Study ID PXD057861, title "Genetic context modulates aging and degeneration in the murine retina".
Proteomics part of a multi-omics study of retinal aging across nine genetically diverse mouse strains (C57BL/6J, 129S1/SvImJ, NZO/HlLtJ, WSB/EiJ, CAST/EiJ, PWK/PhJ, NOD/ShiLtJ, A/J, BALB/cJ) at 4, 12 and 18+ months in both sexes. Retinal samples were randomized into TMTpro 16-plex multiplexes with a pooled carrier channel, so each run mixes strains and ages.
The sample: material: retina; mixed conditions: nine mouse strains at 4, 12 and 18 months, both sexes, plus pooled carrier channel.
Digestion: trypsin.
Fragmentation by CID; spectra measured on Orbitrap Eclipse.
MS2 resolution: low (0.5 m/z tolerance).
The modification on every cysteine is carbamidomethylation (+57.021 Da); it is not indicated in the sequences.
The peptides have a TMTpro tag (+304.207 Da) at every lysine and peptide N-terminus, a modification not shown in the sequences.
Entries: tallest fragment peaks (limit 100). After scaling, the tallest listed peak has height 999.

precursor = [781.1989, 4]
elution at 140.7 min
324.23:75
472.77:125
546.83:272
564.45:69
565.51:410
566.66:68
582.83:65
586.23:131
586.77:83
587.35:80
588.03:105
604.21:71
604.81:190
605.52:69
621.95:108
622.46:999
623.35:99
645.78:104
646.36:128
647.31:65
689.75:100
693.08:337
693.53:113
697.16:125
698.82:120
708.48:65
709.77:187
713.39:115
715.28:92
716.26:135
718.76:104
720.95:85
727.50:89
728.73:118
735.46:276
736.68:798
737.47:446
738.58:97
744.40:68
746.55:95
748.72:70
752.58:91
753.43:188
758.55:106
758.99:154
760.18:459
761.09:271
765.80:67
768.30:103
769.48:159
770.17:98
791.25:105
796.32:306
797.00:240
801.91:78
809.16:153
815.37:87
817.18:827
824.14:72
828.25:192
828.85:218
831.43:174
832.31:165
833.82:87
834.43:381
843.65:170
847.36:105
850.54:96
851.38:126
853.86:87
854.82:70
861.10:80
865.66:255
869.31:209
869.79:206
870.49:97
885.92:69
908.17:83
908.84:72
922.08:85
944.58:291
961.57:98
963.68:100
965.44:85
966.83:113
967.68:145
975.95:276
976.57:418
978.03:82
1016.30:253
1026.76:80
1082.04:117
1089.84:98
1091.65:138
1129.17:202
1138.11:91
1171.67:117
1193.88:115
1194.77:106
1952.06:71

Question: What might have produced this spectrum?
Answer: VELNALM[Oxidation]TDETISNVPILILGNK
Probability correct: 99%

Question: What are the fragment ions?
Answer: 565.51 is y2; 566.66 is y2 M+1; 605.52 is y3-NH3; 622.46 is y3; 623.35 is y3 M+1; 646.36 is b3; 647.31 is b3 M+1; 693.08 is y10^2; 735.46 is y4; 736.68 is y11^2; 760.18 is b4 or b11-H2O^2; 769.48 is b11^2; 817.18 is b12-H2O^2; 831.43 is b5; 834.43 is y13-H2O^2 or b20^3; 843.65 is y13^2; 869.31 is b13^2; 908.17 is y14^2; 944.58 is b6; 961.57 is y6; 965.44 is y15^2; 975.95 is b15^2; 1016.30 is y16^2; 1089.84 is y17^2; 1091.65 is b7; 1171.67 is y8

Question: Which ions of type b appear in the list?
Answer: b3, b5, b6, b7, b11, b13 and b15.